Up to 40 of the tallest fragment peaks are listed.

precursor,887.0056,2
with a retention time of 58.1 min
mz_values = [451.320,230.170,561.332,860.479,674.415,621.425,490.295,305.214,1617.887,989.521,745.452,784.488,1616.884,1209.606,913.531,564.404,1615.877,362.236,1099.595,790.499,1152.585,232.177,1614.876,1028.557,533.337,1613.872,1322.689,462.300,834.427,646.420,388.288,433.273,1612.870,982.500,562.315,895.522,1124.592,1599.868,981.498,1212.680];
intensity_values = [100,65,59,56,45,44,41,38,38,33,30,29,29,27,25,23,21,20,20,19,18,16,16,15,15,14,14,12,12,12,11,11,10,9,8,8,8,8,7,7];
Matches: {"[TMTpro]-GQALADEYGIK[TMTpro]": "99%"}
Mods: a TMTpro tag on the N-terminus and a TMTpro tag on K11 | Elemental formula: C67[13C]14H131N15[15N]4O24 | Bonds covered: 10 of 10 | Residues whose order the peaks leave open: none
Identified fragments:
| m/z | ion |
|---|---|
| 305.214 | intact tag |
| 362.236 | b1 |
| 451.320 | y1 |
| 462.300 | a2 |
| 490.295 | b2 |
| 533.337 | a3 |
| 561.332 | b3 |
| 564.404 | y2 |
| 621.425 | y3 |
| 646.420 | a4 |
| 674.415 | b4 |
| 745.452 | b5 |
| 784.488 | y4 |
| 860.479 | b6 |
| 895.522 | y5-H2O |
| 913.531 | y5 |
| 989.521 | b7 |
| 1028.557 | y6 |
| 1099.595 | y7 |
| 1124.592 | a8 |
| 1152.585 | b8 |
| 1209.606 | b9 |
| 1212.680 | y8 |
| 1322.689 | b10 |

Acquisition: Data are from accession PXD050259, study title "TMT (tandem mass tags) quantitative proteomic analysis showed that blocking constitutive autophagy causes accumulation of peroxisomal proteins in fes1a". Species of origin: Arabidopsis thaliana. Conditions of this sample: material: seedlings; medium: MS solid medium. The protease here was trypsin. Acquisition: HCD on Q Exactive HF.